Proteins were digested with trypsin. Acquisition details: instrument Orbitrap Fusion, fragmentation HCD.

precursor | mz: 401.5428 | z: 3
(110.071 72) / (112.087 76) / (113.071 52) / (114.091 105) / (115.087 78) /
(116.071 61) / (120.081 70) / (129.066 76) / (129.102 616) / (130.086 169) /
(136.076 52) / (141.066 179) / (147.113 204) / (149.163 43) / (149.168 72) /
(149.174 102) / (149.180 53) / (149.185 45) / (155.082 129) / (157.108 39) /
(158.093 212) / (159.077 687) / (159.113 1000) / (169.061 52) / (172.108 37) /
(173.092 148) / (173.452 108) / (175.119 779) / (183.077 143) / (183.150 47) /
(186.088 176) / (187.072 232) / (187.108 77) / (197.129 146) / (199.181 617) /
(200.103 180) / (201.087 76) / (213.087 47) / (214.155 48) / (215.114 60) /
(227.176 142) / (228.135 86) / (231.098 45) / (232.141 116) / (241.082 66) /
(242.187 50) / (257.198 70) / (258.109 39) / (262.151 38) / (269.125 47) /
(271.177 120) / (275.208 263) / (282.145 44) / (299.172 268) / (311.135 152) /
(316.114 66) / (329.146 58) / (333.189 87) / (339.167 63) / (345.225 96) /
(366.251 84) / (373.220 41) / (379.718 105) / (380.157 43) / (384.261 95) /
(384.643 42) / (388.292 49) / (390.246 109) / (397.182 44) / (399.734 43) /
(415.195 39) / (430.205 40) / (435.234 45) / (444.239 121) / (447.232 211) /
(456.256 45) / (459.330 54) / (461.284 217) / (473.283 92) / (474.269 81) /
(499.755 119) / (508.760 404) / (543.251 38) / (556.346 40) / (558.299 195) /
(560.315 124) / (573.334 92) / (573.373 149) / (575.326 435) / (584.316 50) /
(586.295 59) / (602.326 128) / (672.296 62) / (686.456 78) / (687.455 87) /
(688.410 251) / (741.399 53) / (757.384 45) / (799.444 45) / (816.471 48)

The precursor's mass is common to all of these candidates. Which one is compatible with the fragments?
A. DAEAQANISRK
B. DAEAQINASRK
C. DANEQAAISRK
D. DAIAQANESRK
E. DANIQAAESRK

Choice B (DAEAQINASRK).

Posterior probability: 99%
Fragment matches:
159.08  a2
129.10  y1-H2O
575.33  y5
299.17  int. INA
688.41  y6
187.07  b2
461.28  y4
147.11  y1
558.30  y5-NH3
130.09  y1-NH3
311.14  int. EAQ-H2O
390.25  y3
112.09  immonium R-NH3
316.11  b3
329.15  int. EAQ
169.06  b2-H2O
816.47  y7
799.44  y7-NH3
399.73  y7-H2O++
373.22  y3-NH3
Probably mixed in: IINAIKK, 2+, precursor 400.27. Ions: b2 227.18, y2 275.21, y3 388.29, y4 459.33, y5 573.37, y6 686.46